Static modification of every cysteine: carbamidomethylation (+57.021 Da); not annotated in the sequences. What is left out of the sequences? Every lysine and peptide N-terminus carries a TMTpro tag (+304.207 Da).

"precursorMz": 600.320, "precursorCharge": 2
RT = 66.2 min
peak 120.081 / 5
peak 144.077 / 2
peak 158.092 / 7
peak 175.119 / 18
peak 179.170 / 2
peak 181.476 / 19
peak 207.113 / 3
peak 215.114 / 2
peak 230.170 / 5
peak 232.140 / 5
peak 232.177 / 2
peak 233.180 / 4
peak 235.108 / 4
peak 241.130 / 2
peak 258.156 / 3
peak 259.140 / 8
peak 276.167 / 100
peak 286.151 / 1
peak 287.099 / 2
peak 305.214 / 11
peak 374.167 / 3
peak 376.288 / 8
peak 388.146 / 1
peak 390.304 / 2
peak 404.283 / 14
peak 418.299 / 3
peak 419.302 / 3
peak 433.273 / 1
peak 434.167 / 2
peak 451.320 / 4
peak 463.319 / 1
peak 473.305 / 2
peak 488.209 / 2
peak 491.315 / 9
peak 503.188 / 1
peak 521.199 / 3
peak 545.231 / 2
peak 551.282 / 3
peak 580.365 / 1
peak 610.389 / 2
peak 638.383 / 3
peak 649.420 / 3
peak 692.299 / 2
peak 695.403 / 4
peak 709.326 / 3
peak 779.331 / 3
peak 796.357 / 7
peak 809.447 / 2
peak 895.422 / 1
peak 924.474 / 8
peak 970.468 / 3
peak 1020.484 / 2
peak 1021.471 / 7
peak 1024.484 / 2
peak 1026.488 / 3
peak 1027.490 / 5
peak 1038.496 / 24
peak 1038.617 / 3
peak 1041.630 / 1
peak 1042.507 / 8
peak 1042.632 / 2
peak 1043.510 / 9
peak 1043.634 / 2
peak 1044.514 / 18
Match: VSFGNDTR [confident]
Mods: only the fixed ones; Theoretical neutral mass: 1198.6267 Da; Explained intensity: 60%; Backbone bonds with an ion: 7 of 7; Source protein: plus-end-directed kinesin ATPase (Kif1a, G3UW47); Stretches of unproven order: none
Fragment assignments:
120.081	imm F
158.092	y1-NH3
175.119	y1
207.113	int(SF-CO)
235.108	int(SF)
258.156	y2-H2O
259.140	y2-NH3
276.167	y2
287.099	int(GND)
305.214	intact tag
374.167	y3-NH3
376.288	a1
388.146	int(GNDT)
404.283	b1
434.167	int(FGND)
463.319	a2
473.305	b2-H2O
488.209	y4-NH3
491.315	b2
545.231	y5-NH3
610.389	a3
638.383	b3
692.299	y6-NH3
695.403	b4
709.326	y6
779.331	y7-NH3
796.357	y7
809.447	b5
924.474	b6

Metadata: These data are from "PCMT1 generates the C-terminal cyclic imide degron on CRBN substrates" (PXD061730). Species listed for the study: Homo sapiens and Mus musculus. Cleavage enzyme: trypsin. The instrument was Orbitrap Eclipse, and the fragmentation method was HCD.